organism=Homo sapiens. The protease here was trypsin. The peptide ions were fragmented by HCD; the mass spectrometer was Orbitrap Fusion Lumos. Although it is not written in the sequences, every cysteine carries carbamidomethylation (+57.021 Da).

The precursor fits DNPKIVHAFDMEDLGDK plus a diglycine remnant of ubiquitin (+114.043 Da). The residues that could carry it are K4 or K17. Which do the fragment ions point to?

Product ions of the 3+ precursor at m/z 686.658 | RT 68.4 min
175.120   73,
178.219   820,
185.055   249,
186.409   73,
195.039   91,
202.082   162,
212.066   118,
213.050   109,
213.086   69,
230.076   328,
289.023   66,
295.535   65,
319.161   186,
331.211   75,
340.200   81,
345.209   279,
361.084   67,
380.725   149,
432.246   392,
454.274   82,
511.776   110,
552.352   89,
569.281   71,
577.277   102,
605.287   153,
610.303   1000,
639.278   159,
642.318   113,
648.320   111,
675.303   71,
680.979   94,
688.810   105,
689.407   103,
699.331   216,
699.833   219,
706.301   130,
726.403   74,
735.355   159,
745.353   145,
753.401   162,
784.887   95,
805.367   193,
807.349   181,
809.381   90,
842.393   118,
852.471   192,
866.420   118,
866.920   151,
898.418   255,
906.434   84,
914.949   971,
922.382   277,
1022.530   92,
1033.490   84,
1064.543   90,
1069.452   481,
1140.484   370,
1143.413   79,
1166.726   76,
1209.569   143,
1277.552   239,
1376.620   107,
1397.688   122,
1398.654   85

The modification must be on K4, not on K17, to fit y4 at 432.246, y9 at 1069.452 and y10 at 1140.484. The modification is placed on K4, which gives DNPK[GG]IVHAFDMEDLGDK.

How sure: confident
Fragment assignments: 610.303 y15 3+, 914.949 y15 2+, 1069.452 y9, 432.246 y4, 1140.484 y10, 230.076 b2, 922.382 y8, 1277.552 y11, 319.161 y3, 807.349 y7, 202.082 a2, 639.278 y11 2+, 866.920 y14 2+ 13C, 745.353 y13 2+, 866.420 y14 2+, 212.066 b2-H2O, 648.320 y16 3+, 213.050 b2-NH3, 1376.620 y12, 688.810 y12 2+, 689.407 int. PK[GG]IVH, 680.979 prec-NH3 3+, 552.352 int. PK[GG]IV, 906.434 y15-NH3 2+, 340.200 int. PK[GG]